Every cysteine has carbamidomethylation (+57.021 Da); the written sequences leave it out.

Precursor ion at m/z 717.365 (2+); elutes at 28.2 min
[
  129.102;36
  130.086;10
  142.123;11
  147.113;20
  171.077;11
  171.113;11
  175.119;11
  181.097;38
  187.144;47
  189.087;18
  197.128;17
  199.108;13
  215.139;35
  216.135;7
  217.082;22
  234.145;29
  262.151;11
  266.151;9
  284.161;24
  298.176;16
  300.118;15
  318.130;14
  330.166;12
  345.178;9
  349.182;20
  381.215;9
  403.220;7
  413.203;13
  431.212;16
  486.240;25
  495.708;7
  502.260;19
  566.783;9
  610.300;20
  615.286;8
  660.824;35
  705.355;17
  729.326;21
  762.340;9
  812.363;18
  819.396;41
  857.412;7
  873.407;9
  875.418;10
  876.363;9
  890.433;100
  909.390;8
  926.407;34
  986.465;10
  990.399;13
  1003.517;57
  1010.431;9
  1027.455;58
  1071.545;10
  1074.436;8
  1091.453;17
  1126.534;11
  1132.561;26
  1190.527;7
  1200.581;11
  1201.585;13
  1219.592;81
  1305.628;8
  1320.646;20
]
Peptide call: LTSELANARDESK (0.99)
PTMs: none | Cleavages seen: 10 of 12 | From protein: Moesin (MSN, P26038) | Position in protein: 525-537 | Protein's organism: Homo sapiens | Measured neutral mass: 1432.715 Da | Stretches of unproven order: A8-D10
Ion assignments:
y1: 147.113
y2: 234.145
y6: 705.355
y7: 819.396
y8: 890.433
y9: 1003.517
y9²⁺: 502.260
y10: 1132.561
y10²⁺: 566.783
y11: 1219.592
y11²⁺: 610.300
y12: 1320.646
y12²⁺: 660.824
b2: 215.139
b4: 431.212
b10: 1071.545
b11: 1200.581
y1-H2O: 129.102
y1-NH3: 130.086
y2-H2O: 216.135
y3-H2O: 345.178
y8-NH3: 873.407
y11-H2O: 1201.585
b2-H2O: 197.128
b3-H2O: 284.161
b4-H2O: 413.203
a2: 187.144
a4: 403.220
internal TS-H2O: 171.077
internal TS: 189.087
internal SE: 217.082
internal TSE-H2O: 300.118
internal TSE: 318.130
internal SEL: 330.166

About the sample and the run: Organism of origin: Homo sapiens. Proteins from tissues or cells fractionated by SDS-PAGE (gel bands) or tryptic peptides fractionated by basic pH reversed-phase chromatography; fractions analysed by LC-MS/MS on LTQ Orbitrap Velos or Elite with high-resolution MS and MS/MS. Fragmentation was carried out by HCD.